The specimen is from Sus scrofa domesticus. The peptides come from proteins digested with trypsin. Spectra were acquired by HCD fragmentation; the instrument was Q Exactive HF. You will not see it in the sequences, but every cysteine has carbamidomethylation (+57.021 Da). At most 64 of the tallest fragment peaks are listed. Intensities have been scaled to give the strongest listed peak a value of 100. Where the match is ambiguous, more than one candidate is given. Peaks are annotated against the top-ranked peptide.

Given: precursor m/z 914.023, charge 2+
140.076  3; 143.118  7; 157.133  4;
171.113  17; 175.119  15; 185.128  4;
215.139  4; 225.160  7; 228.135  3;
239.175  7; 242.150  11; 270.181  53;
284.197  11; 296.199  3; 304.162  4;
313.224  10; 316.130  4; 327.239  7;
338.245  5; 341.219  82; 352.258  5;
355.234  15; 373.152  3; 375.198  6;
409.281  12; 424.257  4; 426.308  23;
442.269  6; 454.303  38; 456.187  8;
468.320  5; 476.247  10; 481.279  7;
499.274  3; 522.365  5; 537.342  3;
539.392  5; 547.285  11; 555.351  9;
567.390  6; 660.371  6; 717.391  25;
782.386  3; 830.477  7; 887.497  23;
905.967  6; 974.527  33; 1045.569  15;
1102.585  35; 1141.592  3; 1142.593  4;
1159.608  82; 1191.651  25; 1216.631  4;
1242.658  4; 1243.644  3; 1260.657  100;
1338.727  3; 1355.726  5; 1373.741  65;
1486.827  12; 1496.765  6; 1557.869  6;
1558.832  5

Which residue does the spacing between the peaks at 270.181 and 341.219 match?
The spacing comes out at 71.038. That corresponds to alanine (A), residue mass 71.037.

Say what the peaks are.
y14 at 1260.657, b4 at 341.219, y13 at 1159.608, y15 at 1373.741, b3 at 270.181, b5 at 454.303, y12 at 1102.585, y10 at 974.527, y7 at 717.391, a5 at 426.308, y9 at 887.497, b2 at 171.113, internal LGLA at 355.234, y11 at 1045.569, y1 at 175.119, y16 at 1486.827, internal LVA at 284.197, y5 at 547.285, internal GLA at 242.150, a4 at 313.224, y4 at 476.247, a2 at 143.118, y8 at 830.477, y3 at 375.198, b6 at 567.390, y17 at 1557.869, y6 at 660.371, a6 at 539.392, y15-H2O at 1355.726, internal IT at 215.139, internal AI at 185.128, internal AI-CO at 157.133, y13-NH3 at 1142.593, y2 at 304.162, internal GLG at 228.135, y13-H2O at 1141.592

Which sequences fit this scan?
{"GLVAIITGGASGLGLATAER": "very strong, 99%"}

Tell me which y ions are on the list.
y1, y2, y3, y4, y5, y6, y7, y8, y9, y10, y11, y12, y13, y14, y15, y16 and y17.